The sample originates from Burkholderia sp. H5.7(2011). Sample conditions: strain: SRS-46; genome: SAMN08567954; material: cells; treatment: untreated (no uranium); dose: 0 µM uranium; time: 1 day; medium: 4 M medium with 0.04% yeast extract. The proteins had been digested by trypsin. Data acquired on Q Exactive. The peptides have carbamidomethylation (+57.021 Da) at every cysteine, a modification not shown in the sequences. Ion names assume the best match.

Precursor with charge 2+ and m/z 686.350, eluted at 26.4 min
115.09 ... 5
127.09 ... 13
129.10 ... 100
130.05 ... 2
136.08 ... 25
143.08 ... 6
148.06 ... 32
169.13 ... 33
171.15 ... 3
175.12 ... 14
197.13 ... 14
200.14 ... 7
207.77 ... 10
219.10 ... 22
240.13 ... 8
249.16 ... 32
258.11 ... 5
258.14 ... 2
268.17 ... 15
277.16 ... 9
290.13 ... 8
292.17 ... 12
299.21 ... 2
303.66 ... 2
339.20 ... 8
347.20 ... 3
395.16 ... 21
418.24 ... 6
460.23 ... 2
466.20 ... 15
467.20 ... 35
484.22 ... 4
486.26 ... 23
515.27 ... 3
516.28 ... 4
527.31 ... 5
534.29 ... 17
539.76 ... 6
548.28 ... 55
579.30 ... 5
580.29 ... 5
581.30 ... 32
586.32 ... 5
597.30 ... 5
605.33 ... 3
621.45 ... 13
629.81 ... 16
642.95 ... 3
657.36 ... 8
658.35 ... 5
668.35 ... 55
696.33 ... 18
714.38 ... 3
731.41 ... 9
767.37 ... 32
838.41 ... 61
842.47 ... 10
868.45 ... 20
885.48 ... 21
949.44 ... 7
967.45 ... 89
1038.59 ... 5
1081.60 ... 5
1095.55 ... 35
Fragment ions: 175.12 [y1 +R], 347.20 [y3 +AT], 418.24 [y4 +A], 581.30 [y5 +Y], 696.33 [y6 +D], 767.37 [y7 +A], 838.41 [y8 +A], 967.45 [y9 +E], 484.22 [y9^2], 1095.55 [y10 +K], 548.28 [y10^2], 629.81 [y11^2 +Y], 277.16 [b2 +LY], 534.29 [b4 +KE], 605.33 [b5 +A], 949.44 [y9-H2O], 516.28 [b4-H2O], 658.35 [b6-H2O], 539.76 [b10-H2O^2], 249.16 [a2], 115.09 [int. AA-CO], 143.08 [int. AA], 240.13 [int. KE-H2O], 258.11 [int. AAD], 258.14 [int. KE], 292.17 [int. YK], 136.08 [immonium Y]
Proposed sequence: LYKEAADYAATR (0.99)
Modified residues: none | Chemical formula: C61H94N16O20 | Calculated monoisotopic mass: 1370.6830 Da | Intensity explained: 48% | Neutral mass: 1370.685 Da | Residues whose order the peaks leave open: A10-T11